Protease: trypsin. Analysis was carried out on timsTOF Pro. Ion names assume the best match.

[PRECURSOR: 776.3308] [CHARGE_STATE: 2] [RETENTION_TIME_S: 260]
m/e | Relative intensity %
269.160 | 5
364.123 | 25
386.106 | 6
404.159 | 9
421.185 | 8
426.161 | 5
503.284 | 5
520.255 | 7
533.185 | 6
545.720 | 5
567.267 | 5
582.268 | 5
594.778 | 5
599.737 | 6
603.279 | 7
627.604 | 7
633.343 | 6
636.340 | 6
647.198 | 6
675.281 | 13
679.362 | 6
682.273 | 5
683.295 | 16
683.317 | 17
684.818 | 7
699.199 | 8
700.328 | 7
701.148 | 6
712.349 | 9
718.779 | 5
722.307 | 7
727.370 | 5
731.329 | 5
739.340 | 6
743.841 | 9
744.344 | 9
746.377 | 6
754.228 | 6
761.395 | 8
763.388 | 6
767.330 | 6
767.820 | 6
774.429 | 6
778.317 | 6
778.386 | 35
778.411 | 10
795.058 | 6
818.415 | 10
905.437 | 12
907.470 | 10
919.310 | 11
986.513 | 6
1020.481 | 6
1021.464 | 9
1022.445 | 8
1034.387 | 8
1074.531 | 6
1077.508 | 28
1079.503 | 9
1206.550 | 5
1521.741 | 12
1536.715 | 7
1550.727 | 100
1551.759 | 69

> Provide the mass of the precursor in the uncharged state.
1550.647 Da, i.e. (m/z − 1.00728) × 2.

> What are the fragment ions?
y3-NH3 404.159, y3 421.185, y4 520.255, y12-NH3^2 594.778, y12^2 603.279, y5 633.343, b6 647.198, y13^2 683.295, y7 761.395, parent-H2O^2 767.330, parent-NH3^2 767.820, y8 818.415, y9 905.437, b10 919.310, y10 1020.481, y11 1077.508

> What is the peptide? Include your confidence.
{"DAC[+57.0215]QGDSGGALVC[+57.0215]NK": "99%"}

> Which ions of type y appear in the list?
y3, y4, y5, y7, y8, y9, y10, y11, y12 and y13.

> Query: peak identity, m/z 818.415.
It is y8 at m/z 818.415: the last 8 residues (GGALVCNK), charge 1+.